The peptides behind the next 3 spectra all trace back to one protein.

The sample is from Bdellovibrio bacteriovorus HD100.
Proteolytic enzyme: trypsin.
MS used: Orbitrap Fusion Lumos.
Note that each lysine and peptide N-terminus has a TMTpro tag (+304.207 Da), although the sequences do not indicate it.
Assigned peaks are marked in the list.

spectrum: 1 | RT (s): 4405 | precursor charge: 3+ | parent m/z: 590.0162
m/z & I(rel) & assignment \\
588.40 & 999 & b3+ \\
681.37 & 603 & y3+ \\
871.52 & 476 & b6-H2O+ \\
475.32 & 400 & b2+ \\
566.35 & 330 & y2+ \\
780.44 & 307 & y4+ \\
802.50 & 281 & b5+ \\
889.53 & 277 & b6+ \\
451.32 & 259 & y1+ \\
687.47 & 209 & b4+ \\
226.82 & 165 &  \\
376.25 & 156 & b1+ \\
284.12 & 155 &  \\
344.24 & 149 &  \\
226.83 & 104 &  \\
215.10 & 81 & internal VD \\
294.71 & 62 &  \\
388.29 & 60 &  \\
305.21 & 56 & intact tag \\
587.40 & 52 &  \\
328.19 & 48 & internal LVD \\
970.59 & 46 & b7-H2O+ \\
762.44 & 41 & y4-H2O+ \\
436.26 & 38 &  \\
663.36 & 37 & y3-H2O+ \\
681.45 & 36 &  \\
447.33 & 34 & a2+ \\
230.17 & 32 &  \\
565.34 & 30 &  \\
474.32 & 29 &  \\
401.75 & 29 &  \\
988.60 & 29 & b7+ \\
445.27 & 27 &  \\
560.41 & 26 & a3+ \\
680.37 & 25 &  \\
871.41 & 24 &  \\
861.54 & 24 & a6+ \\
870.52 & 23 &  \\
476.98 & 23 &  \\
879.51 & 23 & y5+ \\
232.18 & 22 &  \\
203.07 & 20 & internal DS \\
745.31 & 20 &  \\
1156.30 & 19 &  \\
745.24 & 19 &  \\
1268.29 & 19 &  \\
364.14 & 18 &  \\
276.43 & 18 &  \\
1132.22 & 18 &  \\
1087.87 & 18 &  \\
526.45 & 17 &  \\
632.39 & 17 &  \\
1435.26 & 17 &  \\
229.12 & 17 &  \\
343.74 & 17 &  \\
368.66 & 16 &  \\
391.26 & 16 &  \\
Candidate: AVLVDSVVDDK
Estimated probability: 0.99
Lower-ranked matches: none in contention

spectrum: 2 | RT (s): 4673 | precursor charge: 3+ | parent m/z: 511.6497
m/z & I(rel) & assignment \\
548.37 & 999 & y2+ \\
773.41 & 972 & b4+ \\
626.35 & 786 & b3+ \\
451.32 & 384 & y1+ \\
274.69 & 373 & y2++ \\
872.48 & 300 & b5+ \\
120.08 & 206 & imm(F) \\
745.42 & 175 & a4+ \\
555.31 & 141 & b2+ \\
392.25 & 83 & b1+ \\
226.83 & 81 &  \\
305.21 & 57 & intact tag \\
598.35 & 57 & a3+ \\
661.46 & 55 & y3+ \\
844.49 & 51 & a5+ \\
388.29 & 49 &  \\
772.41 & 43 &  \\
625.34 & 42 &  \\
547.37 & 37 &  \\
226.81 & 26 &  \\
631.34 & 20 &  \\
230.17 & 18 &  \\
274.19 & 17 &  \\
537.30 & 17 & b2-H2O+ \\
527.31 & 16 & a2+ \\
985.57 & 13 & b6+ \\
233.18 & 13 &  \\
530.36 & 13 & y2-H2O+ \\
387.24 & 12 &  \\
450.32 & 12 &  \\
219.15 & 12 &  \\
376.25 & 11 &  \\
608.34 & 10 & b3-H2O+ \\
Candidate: SYAFVLPK
Estimated probability: 0.99
Lower-ranked matches: none in contention

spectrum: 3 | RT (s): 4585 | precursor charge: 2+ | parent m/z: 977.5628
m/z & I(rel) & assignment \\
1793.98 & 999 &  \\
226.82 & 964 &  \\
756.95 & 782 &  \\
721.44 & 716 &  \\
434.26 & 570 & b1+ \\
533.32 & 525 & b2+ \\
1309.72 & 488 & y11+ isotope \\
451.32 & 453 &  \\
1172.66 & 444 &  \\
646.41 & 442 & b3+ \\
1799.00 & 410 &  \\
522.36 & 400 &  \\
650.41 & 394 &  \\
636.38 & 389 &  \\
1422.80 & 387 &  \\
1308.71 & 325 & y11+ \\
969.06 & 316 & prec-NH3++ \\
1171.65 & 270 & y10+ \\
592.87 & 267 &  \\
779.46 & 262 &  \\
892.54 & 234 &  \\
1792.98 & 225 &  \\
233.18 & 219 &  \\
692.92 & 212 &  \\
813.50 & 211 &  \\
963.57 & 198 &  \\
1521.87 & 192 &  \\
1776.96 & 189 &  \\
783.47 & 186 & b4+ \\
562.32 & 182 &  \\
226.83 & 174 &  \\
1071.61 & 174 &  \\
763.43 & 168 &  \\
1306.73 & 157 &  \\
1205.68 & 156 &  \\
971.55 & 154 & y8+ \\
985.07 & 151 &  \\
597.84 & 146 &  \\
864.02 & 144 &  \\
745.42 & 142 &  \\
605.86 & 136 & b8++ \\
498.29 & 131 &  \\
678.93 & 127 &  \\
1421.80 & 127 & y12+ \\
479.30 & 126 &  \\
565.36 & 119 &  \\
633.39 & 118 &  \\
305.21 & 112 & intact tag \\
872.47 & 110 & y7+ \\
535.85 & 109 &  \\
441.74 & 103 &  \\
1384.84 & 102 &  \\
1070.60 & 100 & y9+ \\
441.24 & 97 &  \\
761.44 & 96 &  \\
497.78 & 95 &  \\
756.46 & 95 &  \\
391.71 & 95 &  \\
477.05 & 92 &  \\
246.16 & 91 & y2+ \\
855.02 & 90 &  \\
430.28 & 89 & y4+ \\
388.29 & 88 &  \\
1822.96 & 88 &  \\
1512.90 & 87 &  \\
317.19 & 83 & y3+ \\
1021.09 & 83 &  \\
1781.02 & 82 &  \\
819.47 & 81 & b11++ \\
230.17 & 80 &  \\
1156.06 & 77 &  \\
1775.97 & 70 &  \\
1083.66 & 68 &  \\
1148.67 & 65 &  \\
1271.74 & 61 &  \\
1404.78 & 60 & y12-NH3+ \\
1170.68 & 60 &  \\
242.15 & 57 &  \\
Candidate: EVLHTVVQWQLAAR
Estimated probability: 0.99
Lower-ranked matches: none in contention

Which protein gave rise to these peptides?
Large ribosomal subunit protein uL4 (rplD, P61061).

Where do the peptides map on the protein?
EVLHTVVQWQLAAR (31-44), SYAFVLPK (96-103), AVLVDSVVDDK (150-160).

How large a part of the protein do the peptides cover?
Of the 209 residues in the protein, the peptides cover 33, or 16%.